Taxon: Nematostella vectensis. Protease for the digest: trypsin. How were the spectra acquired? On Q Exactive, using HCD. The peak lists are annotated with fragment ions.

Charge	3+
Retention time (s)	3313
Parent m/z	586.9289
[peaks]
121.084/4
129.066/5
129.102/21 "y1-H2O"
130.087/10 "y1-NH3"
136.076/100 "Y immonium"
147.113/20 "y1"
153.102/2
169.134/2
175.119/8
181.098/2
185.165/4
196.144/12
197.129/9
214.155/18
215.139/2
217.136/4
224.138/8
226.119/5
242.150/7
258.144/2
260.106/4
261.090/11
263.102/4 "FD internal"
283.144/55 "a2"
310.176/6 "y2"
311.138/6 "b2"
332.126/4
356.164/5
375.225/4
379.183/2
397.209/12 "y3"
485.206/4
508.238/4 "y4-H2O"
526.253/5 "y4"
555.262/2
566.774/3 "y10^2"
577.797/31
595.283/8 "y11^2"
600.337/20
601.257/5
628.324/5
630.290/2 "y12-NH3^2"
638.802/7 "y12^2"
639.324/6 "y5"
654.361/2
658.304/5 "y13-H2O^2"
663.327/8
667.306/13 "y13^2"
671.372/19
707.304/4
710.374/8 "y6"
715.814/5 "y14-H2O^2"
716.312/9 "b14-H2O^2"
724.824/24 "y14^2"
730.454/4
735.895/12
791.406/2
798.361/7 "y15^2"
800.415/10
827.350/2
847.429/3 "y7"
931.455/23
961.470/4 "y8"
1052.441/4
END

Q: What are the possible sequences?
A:
- YFDGSGGNNHALESYK: high, 99%